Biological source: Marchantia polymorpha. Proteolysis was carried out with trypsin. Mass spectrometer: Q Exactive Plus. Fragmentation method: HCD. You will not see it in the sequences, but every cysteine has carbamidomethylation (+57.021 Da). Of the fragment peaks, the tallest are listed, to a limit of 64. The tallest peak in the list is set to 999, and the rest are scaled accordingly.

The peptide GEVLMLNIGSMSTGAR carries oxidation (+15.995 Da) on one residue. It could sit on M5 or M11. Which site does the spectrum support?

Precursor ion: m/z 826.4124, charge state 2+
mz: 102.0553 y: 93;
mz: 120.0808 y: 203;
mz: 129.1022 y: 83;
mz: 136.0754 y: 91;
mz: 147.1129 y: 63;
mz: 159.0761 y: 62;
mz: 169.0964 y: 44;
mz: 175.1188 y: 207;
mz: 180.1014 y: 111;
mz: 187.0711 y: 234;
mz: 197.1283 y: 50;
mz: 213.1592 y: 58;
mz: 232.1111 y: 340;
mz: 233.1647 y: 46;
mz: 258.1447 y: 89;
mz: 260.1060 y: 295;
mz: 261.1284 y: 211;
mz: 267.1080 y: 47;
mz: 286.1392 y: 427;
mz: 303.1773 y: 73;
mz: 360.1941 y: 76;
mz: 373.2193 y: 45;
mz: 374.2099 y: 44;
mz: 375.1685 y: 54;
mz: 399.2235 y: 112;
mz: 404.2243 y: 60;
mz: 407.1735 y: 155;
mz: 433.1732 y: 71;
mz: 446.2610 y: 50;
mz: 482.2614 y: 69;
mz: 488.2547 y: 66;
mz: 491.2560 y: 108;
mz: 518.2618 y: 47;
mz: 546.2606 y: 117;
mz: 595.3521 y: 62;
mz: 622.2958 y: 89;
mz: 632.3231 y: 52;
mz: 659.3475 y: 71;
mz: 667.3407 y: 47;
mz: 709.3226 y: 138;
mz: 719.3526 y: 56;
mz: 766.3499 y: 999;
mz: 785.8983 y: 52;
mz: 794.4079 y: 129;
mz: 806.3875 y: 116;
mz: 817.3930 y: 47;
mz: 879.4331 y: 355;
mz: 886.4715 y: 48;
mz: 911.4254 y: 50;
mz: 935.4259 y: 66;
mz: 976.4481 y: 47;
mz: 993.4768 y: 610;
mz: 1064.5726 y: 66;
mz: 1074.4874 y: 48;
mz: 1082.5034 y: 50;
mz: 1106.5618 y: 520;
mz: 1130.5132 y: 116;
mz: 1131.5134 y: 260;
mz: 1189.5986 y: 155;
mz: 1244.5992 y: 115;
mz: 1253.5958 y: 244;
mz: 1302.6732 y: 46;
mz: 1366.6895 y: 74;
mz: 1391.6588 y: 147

What is seen for y8 at 766.3499, y10 at 993.4768 and y11 at 1106.5618 fits M5 and does not fit M11. M5 is the site: GEVLM[+15.9949]LNIGSMSTGAR.

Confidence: 99%
Fragment annotation:
175.1188,y1 +R
303.1773,y3 +GA
404.2243,y4 +T
491.2560,y5 +S
622.2958,y6 +M
709.3226,y7 +S
766.3499,y8 +G
879.4331,y9 +I
993.4768,y10 +N
1106.5618,y11 +L
1253.5958,y12 +M[+15.9949]
1366.6895,y13 +L
187.0711,b2 +GE
286.1392,b3 +V
399.2235,b4 +L
546.2606,b5 +M[+15.9949]
659.3475,b6 +L
886.4715,b8 +NI
375.1685,y8-NH3++
976.4481,y10-NH3
1189.5986,y12-CH4SO
1302.6732,y13-CH4SO
482.2614,b5-CH4SO
159.0761,a2
258.1447,a3
518.2618,a5
794.4079,p-CH4SO++
213.1592,int VL
261.1284,int LM[+15.9949]
360.1941,int VLM[+15.9949]
374.2099,int LM[+15.9949]L
488.2547,int LM[+15.9949]LN
102.0553,E immonium